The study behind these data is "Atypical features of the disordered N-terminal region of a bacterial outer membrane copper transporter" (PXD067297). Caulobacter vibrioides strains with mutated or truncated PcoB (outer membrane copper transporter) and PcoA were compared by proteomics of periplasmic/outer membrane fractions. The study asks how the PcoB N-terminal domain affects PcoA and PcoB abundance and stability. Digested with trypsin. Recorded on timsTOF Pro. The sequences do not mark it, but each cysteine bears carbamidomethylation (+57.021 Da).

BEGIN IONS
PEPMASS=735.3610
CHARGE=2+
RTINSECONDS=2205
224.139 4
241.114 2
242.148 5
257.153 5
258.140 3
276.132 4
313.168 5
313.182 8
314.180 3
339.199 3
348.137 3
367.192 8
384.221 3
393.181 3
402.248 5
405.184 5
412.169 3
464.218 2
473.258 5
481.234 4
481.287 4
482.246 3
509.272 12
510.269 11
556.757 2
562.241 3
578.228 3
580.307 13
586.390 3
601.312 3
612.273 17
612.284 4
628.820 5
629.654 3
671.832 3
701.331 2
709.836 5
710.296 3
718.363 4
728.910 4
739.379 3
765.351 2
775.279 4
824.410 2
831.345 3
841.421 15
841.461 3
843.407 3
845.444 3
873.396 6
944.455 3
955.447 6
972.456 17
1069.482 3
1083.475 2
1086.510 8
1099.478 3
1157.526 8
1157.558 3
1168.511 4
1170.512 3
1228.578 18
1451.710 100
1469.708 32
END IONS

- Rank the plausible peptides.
  QLAANMNFASFQK
Chance of being right: 0.99
Competing matches: none close

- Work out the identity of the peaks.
  224.139 b2-H2O, 242.148 b2, 313.182 b3, 367.192 b4-NH3, 384.221 b4, 481.234 b5-NH3, 509.272 y4, 580.307 y5, 612.284 b6-NH3, 841.421 y7, 873.396 b8-NH3, 955.447 y8-NH3, 972.456 y8, 1069.482 y9-NH3, 1086.510 y9, 1157.526 y10, 1228.578 y11, 1469.708 parent

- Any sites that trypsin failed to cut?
  Missed sites: 0.

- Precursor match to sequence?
  A theoretical m/z of 735.3639 puts the error at -4.0 ppm.

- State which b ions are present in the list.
  b2, b3 and b4.

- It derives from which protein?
  Protein translocase subunit SecY (secY, A0A0H3C710), residues 7 to 19.